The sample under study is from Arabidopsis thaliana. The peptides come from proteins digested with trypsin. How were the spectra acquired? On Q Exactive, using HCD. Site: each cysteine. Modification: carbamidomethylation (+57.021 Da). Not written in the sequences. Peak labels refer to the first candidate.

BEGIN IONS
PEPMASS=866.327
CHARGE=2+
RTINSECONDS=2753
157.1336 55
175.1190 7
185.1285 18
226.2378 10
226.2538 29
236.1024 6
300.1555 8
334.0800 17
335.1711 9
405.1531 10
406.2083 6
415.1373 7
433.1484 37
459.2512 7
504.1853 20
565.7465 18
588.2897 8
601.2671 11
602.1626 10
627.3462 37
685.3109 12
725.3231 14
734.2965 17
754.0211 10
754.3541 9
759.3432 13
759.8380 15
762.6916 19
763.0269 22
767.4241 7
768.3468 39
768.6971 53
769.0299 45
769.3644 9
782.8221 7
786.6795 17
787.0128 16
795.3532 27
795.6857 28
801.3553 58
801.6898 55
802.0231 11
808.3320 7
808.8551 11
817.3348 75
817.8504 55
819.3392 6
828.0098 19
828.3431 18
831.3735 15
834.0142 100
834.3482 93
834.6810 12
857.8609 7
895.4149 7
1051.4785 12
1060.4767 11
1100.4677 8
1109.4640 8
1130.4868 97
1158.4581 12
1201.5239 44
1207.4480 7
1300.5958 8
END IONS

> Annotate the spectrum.
175.1190 (y1 +R), 459.2512 (y3 +HF), 588.2897 (y4 +E), 831.3735 (y7 +AGD), 1130.4868 (y10 +PSD), 565.7465 (y10^2), 1201.5239 (y11 +A), 601.2671 (y11^2), 1300.5958 (y12 +V), 734.2965 (y13^2 +S(ph)), 782.8221 (y14^2 +P), 602.1626 (b5), 685.3109 (y5-H2O), 334.0800 (b3-H3PO4), 433.1484 (b4-H3PO4), 504.1853 (b5-H3PO4), 817.3348 (precursor-H3PO4^2)

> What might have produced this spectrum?
S(ph)PS(ph)VAPSDAGDEHFR
Estimated confidence: 99%

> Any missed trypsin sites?
Count: 0.